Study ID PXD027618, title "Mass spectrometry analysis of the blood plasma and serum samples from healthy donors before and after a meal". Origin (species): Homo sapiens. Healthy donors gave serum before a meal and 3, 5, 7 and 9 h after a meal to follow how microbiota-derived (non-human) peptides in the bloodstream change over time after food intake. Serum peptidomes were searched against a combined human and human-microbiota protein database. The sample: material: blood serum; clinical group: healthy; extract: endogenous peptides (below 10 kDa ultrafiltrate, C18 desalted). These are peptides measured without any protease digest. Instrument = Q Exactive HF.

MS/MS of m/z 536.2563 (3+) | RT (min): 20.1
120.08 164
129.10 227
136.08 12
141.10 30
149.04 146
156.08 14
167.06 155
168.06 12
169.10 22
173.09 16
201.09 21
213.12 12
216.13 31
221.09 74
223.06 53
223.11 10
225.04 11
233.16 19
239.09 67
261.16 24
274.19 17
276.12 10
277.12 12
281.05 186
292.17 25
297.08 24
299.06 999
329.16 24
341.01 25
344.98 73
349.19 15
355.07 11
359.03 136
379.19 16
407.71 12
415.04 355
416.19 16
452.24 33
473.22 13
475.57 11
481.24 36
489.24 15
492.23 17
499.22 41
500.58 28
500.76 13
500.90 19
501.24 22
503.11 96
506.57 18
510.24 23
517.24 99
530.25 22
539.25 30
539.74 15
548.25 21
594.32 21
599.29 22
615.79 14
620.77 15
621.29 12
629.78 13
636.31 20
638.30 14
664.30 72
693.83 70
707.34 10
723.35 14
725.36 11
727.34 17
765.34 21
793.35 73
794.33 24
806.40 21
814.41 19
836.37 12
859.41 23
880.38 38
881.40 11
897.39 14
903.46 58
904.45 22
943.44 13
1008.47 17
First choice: RGDSTFESKSYKMA
Estimated probability: 99%
Modifications: none
Elemental formula: C68H107N19O24S
Bond coverage: 10 of 13
Protein: Fibrinogen alpha chain (FGA, P02671)
Residues: 591-604
Observed mass: 1605.747 Da
Peak labels:
- F immonium, 120.08
- Y immonium, 136.08
- b3-H2O(2+), 156.08
- b3, 329.16
- y3, 349.19
- y7(2+), 407.71
- b4, 416.19
- a5, 489.24
- b5-H2O, 499.22
- b5, 517.24
- precursor-H2O(3+), 530.25
- b10-H2O(2+), 539.25
- b10-NH3(2+), 539.74
- b10(2+), 548.25
- y5, 599.29
- b11-H2O(2+), 620.77
- b11(2+), 629.78
- a6, 636.31
- b6, 664.30
- b12(2+), 693.83
- b7, 793.35
- y7, 814.41
- b8, 880.38
- y8, 943.44
- b9, 1008.47